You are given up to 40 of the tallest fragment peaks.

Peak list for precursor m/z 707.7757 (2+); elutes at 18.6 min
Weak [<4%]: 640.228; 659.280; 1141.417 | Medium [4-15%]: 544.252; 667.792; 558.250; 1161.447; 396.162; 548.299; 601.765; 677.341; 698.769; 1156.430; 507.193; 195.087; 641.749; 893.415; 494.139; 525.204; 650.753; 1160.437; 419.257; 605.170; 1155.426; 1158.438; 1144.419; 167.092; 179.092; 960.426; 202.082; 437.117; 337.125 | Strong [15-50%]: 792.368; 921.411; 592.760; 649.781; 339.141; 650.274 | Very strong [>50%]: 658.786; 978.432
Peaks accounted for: {"437.117": "y3", "494.139": "y4", "419.257": "b1", "548.299": "b2", "677.341": "b3", "792.368": "b4", "921.411": "b5", "978.432": "b6", "558.250": "b7++", "641.749": "b8++", "202.082": "y2-H3PO4", "339.141": "y3-H3PO4", "396.162": "y4-H3PO4", "525.204": "y5-H3PO4", "605.170": "y5-H2O", "640.228": "y6-H3PO4", "960.426": "b6-H2O", "592.760": "b8-H3PO4++", "893.415": "a5", "658.786": "precursor-H3PO4++", "698.769": "precursor-H2O++", "167.092": "internal-GH-CO", "195.087": "internal-GH"}
Shortlist: {"[TMTpro]-NEEDEGHS[Phospho]N": "near certain"}
Chemical formula: C46[13C]7H81N14[15N]2O27P
Theoretical neutral mass: 1413.5370 Da
Matched intensity: 73%
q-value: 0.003
Source protein: Heterogeneous nuclear ribonucleoprotein D0 (HNRNPD, Q14103)
Residues: 73-81
Species: Homo sapiens
Cleavage: one end was not made by the enzyme

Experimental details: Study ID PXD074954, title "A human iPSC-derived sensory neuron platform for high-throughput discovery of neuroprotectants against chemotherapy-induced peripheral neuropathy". The specimen is from Homo sapiens. The proteins had been digested by trypsin. Acquisition details: instrument Orbitrap Ascend, fragmentation HCD.